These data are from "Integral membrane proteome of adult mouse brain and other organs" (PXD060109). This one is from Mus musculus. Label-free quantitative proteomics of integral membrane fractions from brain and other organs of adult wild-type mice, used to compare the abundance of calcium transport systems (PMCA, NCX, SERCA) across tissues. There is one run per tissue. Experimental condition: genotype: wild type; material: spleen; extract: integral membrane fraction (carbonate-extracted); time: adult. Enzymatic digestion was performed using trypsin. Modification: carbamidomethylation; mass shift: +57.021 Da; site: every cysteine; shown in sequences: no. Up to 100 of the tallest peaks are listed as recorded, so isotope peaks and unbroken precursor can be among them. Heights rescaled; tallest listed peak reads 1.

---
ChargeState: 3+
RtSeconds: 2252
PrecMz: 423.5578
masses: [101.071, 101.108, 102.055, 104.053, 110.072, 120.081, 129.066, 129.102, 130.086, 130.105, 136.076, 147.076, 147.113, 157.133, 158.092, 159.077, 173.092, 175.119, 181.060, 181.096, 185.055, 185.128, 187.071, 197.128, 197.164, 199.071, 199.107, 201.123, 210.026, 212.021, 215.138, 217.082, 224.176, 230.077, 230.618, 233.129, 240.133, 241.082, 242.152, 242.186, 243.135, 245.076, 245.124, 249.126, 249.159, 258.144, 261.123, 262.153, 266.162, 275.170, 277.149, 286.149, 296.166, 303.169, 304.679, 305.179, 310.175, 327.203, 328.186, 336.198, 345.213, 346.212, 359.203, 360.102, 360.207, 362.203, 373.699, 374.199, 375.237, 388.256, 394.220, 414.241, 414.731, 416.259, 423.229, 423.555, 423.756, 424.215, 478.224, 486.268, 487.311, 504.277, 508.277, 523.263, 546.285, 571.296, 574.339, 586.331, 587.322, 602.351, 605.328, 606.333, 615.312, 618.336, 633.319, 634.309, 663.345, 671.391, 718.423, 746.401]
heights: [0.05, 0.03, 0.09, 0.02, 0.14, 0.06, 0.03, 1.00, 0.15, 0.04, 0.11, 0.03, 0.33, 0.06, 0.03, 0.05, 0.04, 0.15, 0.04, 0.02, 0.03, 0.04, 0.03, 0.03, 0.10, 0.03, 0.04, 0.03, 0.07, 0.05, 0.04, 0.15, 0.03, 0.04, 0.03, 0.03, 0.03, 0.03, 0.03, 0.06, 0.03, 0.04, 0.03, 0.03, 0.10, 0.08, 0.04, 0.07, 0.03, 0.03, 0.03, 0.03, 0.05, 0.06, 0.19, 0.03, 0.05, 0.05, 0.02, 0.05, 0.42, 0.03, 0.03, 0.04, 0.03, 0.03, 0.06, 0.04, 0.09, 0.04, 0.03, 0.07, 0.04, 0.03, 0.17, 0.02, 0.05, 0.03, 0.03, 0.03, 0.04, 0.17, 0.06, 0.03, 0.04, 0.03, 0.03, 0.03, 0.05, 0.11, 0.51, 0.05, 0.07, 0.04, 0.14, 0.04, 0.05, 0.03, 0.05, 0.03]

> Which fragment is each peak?
101.071 → immonium Q
101.108 → immonium K
102.055 → immonium E
110.072 → immonium H
158.092 → y1-NH3
175.119 → y1
245.124 → y2-NH3
262.153 → y2
266.162 → b2
373.699 → y6++
374.199 → y6++ M+1
375.237 → y3
394.220 → b3
423.555 → prec+++
486.268 → y4-H2O
504.277 → y4
523.263 → b4
615.312 → y5-H2O
618.336 → b5-H2O
633.319 → y5
746.401 → y6

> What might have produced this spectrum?
HKQELEELSR - 0.98